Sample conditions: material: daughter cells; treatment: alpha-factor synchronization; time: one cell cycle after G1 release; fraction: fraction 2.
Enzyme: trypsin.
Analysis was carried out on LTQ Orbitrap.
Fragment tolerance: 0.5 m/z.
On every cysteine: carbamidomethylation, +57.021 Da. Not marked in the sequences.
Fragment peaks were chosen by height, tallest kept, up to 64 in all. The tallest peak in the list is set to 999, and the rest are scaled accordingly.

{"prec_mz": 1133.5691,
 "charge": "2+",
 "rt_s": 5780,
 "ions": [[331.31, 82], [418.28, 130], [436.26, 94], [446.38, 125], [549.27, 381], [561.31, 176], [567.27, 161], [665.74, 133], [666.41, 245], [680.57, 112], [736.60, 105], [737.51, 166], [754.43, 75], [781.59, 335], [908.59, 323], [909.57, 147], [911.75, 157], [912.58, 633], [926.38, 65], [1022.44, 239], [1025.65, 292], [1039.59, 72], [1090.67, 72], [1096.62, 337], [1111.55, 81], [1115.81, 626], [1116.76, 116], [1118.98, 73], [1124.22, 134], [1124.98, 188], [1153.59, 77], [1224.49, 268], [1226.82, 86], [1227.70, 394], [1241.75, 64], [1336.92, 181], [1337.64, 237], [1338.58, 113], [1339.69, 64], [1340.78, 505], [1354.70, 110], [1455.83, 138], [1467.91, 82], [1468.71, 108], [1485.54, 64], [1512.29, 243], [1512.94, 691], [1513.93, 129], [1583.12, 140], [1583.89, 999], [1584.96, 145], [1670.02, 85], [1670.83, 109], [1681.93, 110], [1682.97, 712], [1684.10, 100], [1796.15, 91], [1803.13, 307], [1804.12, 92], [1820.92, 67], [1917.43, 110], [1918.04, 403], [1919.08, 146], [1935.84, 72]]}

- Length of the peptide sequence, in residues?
  Peptide length = 22 residues.

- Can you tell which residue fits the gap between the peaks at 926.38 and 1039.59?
  Subtraction gives 113.21, which matches the residue mass of leucine or isoleucine (L/I) (113.08).

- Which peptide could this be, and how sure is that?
  QPGSTIVAGDIMAIMTLDDPSK[+6.0201]
Conf.: secure

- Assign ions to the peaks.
  680.57 y6; 781.59 y7; 912.58 y8; 1025.65 y9; 1096.62 y10; 1227.70 y11; 1340.78 y12; 1455.83 y13; 1512.94 y14; 1583.89 y15; 1682.97 y16; 1796.15 y17; 754.43 b8; 926.38 b10; 1039.59 b11; 1241.75 b13; 1354.70 b14; 666.41 b7-NH3; 736.60 b8-H2O; 737.51 b8-NH3; 908.59 b10-H2O; 1153.59 b12-NH3; 1467.91 b15-H2O; 1681.93 b17-H2O; 567.27 y5 or b6-NH3; 1124.98 precursor-H2O++; 1513.93 y14 isotope; 1584.96 y15 isotope; 1684.10 y16 isotope